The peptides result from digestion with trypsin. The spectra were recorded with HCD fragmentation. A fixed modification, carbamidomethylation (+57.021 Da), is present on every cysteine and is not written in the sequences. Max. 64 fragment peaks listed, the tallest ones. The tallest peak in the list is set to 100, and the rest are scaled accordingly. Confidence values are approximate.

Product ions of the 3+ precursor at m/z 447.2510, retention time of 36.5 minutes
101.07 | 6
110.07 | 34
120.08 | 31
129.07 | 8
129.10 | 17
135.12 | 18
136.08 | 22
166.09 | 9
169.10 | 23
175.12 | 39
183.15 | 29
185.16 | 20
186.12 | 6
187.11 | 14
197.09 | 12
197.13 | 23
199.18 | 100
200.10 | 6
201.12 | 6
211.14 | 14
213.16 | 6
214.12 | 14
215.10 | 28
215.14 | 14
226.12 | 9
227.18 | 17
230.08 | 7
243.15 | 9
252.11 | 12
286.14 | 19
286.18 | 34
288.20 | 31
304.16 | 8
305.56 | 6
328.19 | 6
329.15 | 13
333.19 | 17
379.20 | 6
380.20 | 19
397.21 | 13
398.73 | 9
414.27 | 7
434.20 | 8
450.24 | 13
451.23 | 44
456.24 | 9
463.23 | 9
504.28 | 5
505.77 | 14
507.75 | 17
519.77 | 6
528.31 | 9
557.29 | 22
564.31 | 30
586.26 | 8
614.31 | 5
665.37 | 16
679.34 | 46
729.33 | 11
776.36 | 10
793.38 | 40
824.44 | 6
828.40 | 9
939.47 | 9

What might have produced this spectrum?
LIVDAYHNKPIG
Probability correct: 0.99

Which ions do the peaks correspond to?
{"y3": 286.18, "y4": 414.27, "y5": 528.31, "y6": 665.37, "y6^2": 333.19, "y8^2": 450.24, "y9^2": 507.75, "y10^2": 557.29, "b2": 227.18, "a2": 199.18, "int. VDA": 286.14, "int. IVD": 328.19, "int. HNK": 380.20, "imm(H)": 110.07, "imm(Y)": 136.08}

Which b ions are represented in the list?
b2.

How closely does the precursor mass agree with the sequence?
theoretical_mz=447.2505; error=+1.2 ppm.

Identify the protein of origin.
Dentin matrix acidic phosphoprotein 1 (Dmp1, O55188), residues 481 to 492.